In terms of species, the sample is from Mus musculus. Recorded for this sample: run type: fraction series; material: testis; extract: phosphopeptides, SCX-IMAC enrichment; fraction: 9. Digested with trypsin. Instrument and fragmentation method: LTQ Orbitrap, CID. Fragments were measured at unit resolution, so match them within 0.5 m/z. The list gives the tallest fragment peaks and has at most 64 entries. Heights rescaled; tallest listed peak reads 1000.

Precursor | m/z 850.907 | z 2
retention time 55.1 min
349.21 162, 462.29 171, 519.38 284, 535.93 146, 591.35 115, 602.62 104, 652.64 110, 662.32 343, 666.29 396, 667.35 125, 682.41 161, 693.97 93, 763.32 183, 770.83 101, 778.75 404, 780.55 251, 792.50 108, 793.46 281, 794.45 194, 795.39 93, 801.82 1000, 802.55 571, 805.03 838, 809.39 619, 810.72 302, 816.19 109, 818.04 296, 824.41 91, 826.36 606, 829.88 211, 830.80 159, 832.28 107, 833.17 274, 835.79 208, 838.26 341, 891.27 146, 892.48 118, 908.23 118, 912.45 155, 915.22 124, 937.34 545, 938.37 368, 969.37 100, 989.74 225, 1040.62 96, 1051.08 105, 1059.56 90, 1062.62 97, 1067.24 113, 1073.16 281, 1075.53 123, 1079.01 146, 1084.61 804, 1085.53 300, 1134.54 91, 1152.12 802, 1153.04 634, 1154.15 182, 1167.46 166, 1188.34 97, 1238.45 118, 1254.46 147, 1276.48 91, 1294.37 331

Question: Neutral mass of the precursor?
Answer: That works out to 1699.799 Da: (m/z − 1.00728) × 2.

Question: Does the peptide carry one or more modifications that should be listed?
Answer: Yes; cyclisation to pyroglutamate on the N-terminus and phosphorylation on S3.

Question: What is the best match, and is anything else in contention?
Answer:
1. (pyro)-QKS(ph)PLFQFAEISSR: very strong, 99%

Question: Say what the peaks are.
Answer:
801.82 → p-H3PO4++
1084.61 → y9
809.39 → y7
937.34 → y8
666.29 → b6-H3PO4
938.37 → y8 isotope
662.32 → y6
1294.37 → y11
1085.53 → y9 isotope
519.38 → b5-H3PO4
462.29 → y4
349.21 → y3
667.35 → b6-H3PO4 isotope
591.35 → y5

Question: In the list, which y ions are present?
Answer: y3, y4, y5, y6, y7, y8, y9 and y11.

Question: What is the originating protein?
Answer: HMG box transcription factor BBX (Bbx, Q8VBW5), residues 240 to 253.

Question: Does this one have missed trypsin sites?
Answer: 1 skipped, after K2.